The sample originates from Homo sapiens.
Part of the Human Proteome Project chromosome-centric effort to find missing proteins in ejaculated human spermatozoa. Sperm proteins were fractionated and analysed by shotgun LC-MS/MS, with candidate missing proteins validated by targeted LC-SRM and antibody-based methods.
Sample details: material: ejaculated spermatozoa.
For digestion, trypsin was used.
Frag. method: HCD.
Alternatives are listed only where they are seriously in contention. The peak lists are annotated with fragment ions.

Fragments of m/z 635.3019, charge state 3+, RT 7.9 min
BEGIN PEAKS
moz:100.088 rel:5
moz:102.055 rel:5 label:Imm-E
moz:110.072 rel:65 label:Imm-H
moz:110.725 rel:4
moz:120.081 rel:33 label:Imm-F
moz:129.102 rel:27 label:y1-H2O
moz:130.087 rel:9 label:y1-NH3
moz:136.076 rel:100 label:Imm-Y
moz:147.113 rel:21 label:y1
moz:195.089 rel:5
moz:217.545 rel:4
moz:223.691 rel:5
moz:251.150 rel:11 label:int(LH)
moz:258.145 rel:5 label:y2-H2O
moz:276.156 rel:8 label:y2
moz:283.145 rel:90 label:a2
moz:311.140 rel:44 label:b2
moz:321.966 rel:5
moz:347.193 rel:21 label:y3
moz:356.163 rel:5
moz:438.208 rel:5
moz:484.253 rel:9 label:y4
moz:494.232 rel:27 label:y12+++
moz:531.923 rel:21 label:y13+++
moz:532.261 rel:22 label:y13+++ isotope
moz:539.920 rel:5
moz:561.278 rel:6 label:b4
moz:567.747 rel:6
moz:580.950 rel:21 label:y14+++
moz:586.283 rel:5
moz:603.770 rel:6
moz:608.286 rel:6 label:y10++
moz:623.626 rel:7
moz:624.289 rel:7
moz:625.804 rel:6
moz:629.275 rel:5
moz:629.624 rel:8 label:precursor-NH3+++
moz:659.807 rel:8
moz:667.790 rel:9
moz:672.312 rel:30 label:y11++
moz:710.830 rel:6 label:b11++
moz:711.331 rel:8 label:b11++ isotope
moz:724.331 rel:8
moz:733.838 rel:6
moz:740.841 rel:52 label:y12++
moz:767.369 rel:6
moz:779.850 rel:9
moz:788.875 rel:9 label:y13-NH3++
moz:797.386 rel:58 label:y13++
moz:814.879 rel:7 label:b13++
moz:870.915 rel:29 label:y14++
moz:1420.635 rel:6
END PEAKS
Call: YFLHQSREETEHAEK
Estimated confidence: firm, 99%
Mods: none
Elemental formula: C83H122N24O28
Mass error: -1.1 ppm
Protein: Ferritin, mitochondrial (FTMT, Q8N4E7)
Residues: 114-128
Precursor neutral mass: 1902.884 Da